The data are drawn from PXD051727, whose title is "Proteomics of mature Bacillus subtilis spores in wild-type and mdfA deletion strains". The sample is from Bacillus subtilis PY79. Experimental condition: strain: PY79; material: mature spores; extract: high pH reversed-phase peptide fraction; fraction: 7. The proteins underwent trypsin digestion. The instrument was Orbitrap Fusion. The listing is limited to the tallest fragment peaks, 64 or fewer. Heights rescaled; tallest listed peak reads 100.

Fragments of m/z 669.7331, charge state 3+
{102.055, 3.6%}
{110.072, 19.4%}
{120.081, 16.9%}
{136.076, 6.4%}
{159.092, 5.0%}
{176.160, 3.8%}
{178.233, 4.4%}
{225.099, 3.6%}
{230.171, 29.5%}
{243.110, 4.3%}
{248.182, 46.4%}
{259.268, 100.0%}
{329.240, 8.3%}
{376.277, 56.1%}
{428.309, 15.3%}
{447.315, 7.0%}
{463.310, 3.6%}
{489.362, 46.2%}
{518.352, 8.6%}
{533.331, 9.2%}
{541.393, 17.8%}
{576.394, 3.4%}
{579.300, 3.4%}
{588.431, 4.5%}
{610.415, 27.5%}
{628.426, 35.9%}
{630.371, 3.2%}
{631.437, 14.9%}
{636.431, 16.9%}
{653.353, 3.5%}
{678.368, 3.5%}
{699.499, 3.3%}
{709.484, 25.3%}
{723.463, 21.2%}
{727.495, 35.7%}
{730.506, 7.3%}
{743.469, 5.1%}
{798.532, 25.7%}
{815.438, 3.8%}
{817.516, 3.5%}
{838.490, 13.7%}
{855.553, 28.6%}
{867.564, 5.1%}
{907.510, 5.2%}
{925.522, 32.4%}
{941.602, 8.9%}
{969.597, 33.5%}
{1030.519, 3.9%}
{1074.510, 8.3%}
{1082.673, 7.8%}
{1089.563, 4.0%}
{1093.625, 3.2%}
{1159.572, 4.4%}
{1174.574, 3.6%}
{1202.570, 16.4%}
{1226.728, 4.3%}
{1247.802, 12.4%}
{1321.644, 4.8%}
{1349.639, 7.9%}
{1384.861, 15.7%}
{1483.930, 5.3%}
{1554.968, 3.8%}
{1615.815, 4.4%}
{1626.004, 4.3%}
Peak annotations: y1 +K[TMT6plex] (376.277); y2 +I (489.362); y3 +F (636.431); y4 +S (723.463); y5 +D (838.490); y6 +S (925.522); b1 +[TMT6plex]-V (329.240); b2 +V (428.309); b3 +I (541.393); b4 +S (628.426); b5 +V (727.495); b6 +A (798.532); b7 +G (855.553); b8 +N (969.597); b9 +I (1082.673); y6-H2O (907.510); b4-H2O (610.415); b5-H2O (709.484); a5 (699.499); a8 (941.602); int(AGN) (243.110); imm. F (120.081); tag ion (230.171)
Best candidate: [TMT6plex]-VVISVAGNISDSFIK[TMT6plex] [high]
Theoretical neutral mass: 2006.1818 Da; Bonds covered: 14 of 14; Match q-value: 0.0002; Measured neutral mass: 2006.177 Da; Order not shown by the fragments: none